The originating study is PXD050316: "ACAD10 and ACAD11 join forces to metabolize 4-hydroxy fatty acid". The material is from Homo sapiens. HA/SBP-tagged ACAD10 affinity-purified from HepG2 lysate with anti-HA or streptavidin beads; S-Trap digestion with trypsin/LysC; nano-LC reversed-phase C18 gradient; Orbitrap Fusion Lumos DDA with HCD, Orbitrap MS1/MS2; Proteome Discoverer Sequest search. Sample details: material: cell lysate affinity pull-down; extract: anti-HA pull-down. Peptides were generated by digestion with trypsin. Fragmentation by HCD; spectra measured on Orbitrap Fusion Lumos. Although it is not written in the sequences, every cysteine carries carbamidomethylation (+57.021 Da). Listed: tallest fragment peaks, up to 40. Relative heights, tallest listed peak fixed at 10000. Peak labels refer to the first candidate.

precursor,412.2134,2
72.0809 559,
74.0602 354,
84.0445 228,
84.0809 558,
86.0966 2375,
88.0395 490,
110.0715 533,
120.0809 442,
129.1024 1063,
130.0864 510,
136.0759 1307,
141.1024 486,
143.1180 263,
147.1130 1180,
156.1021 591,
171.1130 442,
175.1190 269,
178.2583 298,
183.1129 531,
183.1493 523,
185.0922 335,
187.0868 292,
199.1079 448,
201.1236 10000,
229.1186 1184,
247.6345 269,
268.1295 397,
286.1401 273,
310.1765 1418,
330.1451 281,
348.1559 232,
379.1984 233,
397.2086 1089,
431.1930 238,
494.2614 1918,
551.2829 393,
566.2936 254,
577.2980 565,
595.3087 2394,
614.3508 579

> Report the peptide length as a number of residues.
7 residues long.

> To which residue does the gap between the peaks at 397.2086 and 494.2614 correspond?
A difference of 97.0528 is observed; it matches proline (P), residue mass 97.0528.

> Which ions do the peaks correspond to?
* 147.1130 = y1 +K
* 310.1765 = y2 +Y
* 397.2086 = y3 +S
* 494.2614 = y4 +P
* 247.6345 = y4²⁺
* 595.3087 = y5 +T
* 229.1186 = b2 +DI
* 129.1024 = y1-H2O
* 130.0864 = y1-NH3
* 379.1984 = y3-H2O
* 577.2980 = y5-H2O
* 88.0395 = a1
* 201.1236 = a2
* 171.1130 = int TP-CO
* 185.0922 = int PS
* 199.1079 = int TP
* 268.1295 = int TPS-H2O
* 286.1401 = int TPS
* 330.1451 = int PSY-H2O
* 348.1559 = int PSY
* 74.0602 = imm(T)
* 84.0809 = imm(K-NH3)
* 86.0966 = imm(L/I)
* 136.0759 = imm(Y)

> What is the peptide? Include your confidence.
DITPSYK, almost certain

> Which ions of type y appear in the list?
y1, y2, y3, y4 and y5.